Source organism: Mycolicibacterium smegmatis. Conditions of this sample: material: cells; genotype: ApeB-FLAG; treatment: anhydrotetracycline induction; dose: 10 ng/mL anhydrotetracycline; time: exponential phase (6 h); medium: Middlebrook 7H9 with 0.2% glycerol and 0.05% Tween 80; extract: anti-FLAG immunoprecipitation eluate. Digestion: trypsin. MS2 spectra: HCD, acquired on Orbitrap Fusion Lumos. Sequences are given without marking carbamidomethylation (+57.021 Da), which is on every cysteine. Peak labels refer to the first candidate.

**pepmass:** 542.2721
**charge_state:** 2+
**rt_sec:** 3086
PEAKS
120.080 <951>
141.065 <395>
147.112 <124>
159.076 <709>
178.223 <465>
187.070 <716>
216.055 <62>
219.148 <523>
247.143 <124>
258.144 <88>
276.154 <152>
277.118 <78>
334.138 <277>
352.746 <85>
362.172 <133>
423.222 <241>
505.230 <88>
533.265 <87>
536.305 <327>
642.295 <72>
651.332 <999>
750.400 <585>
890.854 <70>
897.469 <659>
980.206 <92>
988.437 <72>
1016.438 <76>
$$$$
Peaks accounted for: [(147.112, "y1"), (276.154, "y2"), (423.222, "y3"), (536.305, "y4"), (651.332, "y5"), (750.400, "y6"), (897.469, "y7"), (187.070, "b2"), (334.138, "b3"), (258.144, "y2-H2O"), (159.076, "a2"), (533.265, "precursor-H2O²⁺"), (219.148, "int. FV-CO"), (247.143, "int. FV"), (277.118, "int. EF"), (362.172, "int. FVD"), (505.230, "int. DLFE"), (120.080, "imm(F)")]
Putative peptide: GEFVDLFEK (99%)
Molecular formula: C51H74N10O16 | Calculated mass: 1082.5284 Da | Precursor error: +1.1 ppm | Share of listed intensity explained: 83% | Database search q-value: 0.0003 | From protein: UvrABC system protein A (uvrA, A0QYW4) | Residues: 161-169 | Protein's organism: Mycolicibacterium smegmatis | Measured neutral mass: 1082.530 Da